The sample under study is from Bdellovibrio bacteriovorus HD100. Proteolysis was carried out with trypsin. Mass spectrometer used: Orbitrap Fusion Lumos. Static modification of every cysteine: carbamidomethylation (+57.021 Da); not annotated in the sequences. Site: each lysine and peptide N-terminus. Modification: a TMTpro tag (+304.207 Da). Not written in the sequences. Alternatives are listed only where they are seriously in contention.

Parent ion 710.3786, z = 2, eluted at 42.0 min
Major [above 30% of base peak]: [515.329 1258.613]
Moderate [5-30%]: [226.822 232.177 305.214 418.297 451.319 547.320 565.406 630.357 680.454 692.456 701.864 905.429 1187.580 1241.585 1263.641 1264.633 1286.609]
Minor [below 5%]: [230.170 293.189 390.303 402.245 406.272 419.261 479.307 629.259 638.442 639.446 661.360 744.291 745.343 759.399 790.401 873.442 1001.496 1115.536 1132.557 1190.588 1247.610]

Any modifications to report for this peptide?
No modifications to list.

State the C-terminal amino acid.
Arginine, symbol R.

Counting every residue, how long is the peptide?
Residue count: 9.

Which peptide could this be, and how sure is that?
* NQNEDLNLR, probability 99%

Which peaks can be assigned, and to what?
515.329 y4 | 905.429 b5 | 305.214 cleaved tag | 630.357 y5 | 701.864 precursor-NH3 2+ | 547.320 b2 | 661.360 b3 | 873.442 y7 | 1115.536 b7-NH3 | 1132.557 b7 | 402.245 y3 | 419.261 b1 | 790.401 b4 | 1001.496 y8 | 759.399 y6

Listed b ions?
b1, b2, b3, b4, b5 and b7.